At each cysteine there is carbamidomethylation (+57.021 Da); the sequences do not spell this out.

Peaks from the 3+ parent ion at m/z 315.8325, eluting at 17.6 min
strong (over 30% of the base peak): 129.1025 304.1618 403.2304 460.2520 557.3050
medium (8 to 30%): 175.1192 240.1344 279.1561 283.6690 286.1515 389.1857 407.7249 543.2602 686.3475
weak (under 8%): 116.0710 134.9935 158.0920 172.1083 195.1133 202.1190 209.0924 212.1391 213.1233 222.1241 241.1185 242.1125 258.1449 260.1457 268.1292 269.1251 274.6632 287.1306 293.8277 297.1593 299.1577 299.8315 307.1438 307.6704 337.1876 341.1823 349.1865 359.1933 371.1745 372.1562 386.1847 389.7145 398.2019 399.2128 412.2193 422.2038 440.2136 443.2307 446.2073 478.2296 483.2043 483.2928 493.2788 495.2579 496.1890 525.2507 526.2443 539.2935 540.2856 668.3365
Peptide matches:
1) MKEPGVER (0.99)
Mods: none
Calculated monoisotopic mass: 944.4750 Da
Precursor mass error: +0.8 ppm
Matched intensity: 70%
Protein match: Very long-chain specific acyl-CoA dehydrogenase, mitochondrial (ACADVL, P49748)
Organism: Homo sapiens
Observed mass: 944.476 Da
Fragment ions:
- 175.1192: y(1)
- 304.1618: y(2)
- 403.2304: y(3)
- 202.1190: y(3)^2
- 460.2520: y(4)
- 557.3050: y(5)
- 279.1561: y(5)^2
- 686.3475: y(6)
- 407.7249: y(7)^2
- 260.1457: b(2)
- 389.1857: b(3)
- 543.2602: b(5)
- 158.0920: y(1)-17
- 286.1515: y(2)-18
- 539.2935: y(5)-18
- 668.3365: y(6)-18
- 399.2128: y(7)-17^2
- 371.1745: b(3)-18
- 372.1562: b(3)-17
- 525.2507: b(5)-18
- 240.1344: int KE-18
- 258.1449: int KE
- 412.2193: int KEPG

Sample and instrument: In terms of species, the sample is from Homo sapiens. Precursor fragmentation: HCD.